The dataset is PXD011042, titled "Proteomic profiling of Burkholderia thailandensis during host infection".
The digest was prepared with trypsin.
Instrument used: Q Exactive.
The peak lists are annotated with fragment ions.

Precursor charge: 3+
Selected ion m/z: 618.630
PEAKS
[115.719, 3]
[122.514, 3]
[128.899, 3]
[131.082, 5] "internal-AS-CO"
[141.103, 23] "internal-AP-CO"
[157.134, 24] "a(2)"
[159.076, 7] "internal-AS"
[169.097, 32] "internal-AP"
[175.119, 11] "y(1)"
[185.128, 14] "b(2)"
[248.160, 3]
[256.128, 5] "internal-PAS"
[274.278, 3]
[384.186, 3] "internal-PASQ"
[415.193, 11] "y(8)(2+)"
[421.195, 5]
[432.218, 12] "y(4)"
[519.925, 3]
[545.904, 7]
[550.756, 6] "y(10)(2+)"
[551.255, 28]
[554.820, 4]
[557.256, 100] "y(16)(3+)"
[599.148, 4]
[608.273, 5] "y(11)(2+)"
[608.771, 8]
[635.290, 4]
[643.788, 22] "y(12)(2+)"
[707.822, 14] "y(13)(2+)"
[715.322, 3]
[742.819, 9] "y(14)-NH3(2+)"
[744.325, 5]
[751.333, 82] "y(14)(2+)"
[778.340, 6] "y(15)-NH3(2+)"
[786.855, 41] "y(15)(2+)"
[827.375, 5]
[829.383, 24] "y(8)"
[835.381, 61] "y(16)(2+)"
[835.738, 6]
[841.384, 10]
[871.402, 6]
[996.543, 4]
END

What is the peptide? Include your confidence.
LAPASQADRDPNGEGAER - 99%